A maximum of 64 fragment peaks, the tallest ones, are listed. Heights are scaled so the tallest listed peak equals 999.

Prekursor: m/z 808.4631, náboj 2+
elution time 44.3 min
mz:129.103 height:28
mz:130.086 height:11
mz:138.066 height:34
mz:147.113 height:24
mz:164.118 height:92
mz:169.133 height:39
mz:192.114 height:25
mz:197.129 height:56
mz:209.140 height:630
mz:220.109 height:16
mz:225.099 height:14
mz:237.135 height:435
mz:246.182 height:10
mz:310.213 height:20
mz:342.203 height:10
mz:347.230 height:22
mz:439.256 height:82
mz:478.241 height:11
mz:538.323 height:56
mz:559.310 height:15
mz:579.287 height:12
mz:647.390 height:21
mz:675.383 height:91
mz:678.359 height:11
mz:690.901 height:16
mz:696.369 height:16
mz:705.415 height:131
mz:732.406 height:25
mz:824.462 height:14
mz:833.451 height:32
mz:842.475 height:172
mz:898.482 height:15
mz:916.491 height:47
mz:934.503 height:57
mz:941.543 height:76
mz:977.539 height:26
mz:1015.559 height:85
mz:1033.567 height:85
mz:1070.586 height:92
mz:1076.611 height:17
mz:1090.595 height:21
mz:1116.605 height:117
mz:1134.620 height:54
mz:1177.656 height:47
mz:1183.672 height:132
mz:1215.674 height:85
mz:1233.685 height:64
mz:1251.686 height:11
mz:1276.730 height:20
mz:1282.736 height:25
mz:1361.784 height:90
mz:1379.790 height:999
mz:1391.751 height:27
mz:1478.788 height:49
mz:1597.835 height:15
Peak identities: y1 at 147.11; y2 at 246.18; y3 at 347.23; y7 at 705.42; y8 at 842.48; y9 at 941.54; y10 at 1070.59; y11 at 1183.67; y12 at 1282.74; y13 at 1379.79; b2 at 237.14; b6 at 675.38; y1-H2O at 129.10; y1-NH3 at 130.09; y8-H2O at 824.46; y13-H2O at 1361.78; b12-H2O at 1251.69; a2 at 209.14; a6 at 647.39; int VP-CO at 169.13; int VP at 197.13; int PVI at 310.21; int VIE at 342.20; int PVIE at 439.26; int PVIEV at 538.32
Candidate: HVPVIEVHGTTVTVK
Confidence: 0.99
Modified residues: none; Backbone bonds with an ion: 10 of 14; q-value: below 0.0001; Order not fixed by the main ion series: H1-V2, G9-V12

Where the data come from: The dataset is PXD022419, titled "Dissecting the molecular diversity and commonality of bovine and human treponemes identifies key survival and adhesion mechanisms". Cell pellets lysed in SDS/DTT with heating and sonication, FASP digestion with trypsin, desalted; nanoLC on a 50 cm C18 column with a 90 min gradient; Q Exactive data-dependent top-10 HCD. Sample conditions: organism: Treponema phagedenis; material: cell pellet. Proteins were proteolysed with trypsin. Analysis was carried out on Q Exactive.